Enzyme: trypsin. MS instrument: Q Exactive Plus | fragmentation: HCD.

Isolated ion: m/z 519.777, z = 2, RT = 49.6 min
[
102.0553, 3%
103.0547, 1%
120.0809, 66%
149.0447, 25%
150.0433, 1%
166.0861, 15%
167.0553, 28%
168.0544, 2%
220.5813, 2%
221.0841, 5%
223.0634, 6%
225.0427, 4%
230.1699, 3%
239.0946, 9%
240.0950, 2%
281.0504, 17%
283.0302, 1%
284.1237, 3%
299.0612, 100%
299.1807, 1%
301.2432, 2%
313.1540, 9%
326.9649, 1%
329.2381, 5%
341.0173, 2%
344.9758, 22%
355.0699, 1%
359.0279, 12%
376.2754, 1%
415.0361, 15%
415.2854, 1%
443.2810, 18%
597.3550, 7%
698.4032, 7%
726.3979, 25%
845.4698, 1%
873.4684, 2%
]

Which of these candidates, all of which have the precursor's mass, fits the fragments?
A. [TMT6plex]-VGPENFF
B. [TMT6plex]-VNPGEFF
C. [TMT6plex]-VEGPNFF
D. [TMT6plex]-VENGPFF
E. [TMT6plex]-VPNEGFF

Chosen: B ([TMT6plex]-VNPGEFF). Count of matched b and y ions: 5 for A, 7 for B, 5 for C, 5 for D and 5 for E.

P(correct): 0.98
Peak assignments:
- 166.0861: y_1
- 313.1540: y_2
- 329.2381: b_1
- 443.2810: b_2
- 597.3550: b_4
- 726.3979: b_5
- 873.4684: b_6
- 301.2432: a_1
- 415.2854: a_2
- 698.4032: a_5
- 845.4698: a_6
- 284.1237: int PGE
- 102.0553: imm(E)
- 120.0809: imm(F)
- 230.1699: tag ion